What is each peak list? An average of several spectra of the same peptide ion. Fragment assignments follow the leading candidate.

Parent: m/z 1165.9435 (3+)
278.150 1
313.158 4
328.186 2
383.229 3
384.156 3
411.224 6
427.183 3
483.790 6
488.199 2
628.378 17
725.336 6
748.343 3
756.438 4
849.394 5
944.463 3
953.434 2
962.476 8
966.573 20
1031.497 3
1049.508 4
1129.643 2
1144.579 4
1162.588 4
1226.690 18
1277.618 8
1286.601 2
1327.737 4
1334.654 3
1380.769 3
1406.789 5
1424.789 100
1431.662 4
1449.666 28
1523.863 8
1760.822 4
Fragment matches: 628.378 y6+; 756.438 y7+ +Q; 966.573 y9+ +PL; 483.790 y9++; 1129.643 y10+ +Y; 1226.690 y11+ +P; 1327.737 y12+ +T; 1424.789 y13+ +P; 1523.863 y14+ +V; 384.156 b3+ +YGY; 748.343 b6+ +INH; 849.394 b7+ +T; 962.476 b8+ +L; 1049.508 b9+ +S; 1162.588 b10+ +L; 1277.618 b11+ +D; 1449.666 b13+ +GD; 725.336 b13++; 1760.822 b16+ +PVD; 1406.789 y13-H2O+; 944.463 b8-H2O+; 1031.497 b9-H2O+; 1144.579 b10-H2O+; 1431.662 b13-H2O+; 328.186 DVL internal; 411.224 PVDV internal; 427.183 DPVD internal
Peptide call: YGYINHTLSLDGDPVDVLVPTPYPLQPGSVIR (confidence 99%)
Mods: none | Elemental formula: C161H247N39O48 | Explained intensity: 93% | Backbone bonds with an ion: 17 of 31 | From protein: Inorganic pyrophosphatase (ppa, P0A7A9) | Taxon: Escherichia coli

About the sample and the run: Biological source: Escherichia coli. Fragmentation used: HCD.